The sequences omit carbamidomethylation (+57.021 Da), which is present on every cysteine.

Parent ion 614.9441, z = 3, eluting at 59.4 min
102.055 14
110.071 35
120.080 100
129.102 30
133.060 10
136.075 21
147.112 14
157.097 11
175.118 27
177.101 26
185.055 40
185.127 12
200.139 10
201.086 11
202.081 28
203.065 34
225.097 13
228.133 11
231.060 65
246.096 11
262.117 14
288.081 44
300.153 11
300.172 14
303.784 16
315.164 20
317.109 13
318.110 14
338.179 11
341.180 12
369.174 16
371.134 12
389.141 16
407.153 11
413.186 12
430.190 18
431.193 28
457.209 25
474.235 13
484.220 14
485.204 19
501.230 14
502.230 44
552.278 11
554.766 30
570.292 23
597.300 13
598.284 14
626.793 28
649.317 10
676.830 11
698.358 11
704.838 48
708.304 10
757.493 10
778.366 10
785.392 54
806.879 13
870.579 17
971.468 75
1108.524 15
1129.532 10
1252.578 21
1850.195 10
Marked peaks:
| m/z | ion |
|---|---|
| 175.118 | y1 +R |
| 338.179 | y2 +Y |
| 698.358 | y5 +NFV |
| 785.392 | y6 +S |
| 971.468 | y7 +W |
| 1108.524 | y8 +H |
| 554.766 | y8^2 |
| 598.284 | y9^2 +S |
| 1252.578 | y10 +G |
| 626.793 | y10^2 |
| 704.838 | y12^2 +GV |
| 778.366 | y13^2 +F |
| 806.879 | y14^2 +G |
| 231.060 | b2 +DD |
| 288.081 | b3 +G |
| 203.065 | a2 |
| 129.102 | GV-CO internal |
| 157.097 | GV internal |
| 202.081 | SN internal |
| 225.097 | SH internal |
| 262.117 | NF internal |
| 110.071 | imm. H |
| 120.080 | imm. F |
| 136.075 | imm. Y |
Assignment: DDGFGVGSHWSNFVYR
Confidence: 0.99
PTMs: none
Formula: C84H111N23O25
Calculated mass: 1841.8121 Da
Precursor mass error: -0.9 ppm
Explained intensity: 55%
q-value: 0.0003
Measured neutral mass: 1841.810 Da
Peptide ends: one end was not made by the enzyme
Order taken from the database: G5-V6, N12-V14

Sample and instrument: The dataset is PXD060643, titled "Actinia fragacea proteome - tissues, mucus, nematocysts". Sample origin: Actinia fragacea. Experimental condition: extract: SDT buffer protein extract, trypsin digest. The sample was digested using trypsin. These are HCD spectra acquired on Q Exactive HF.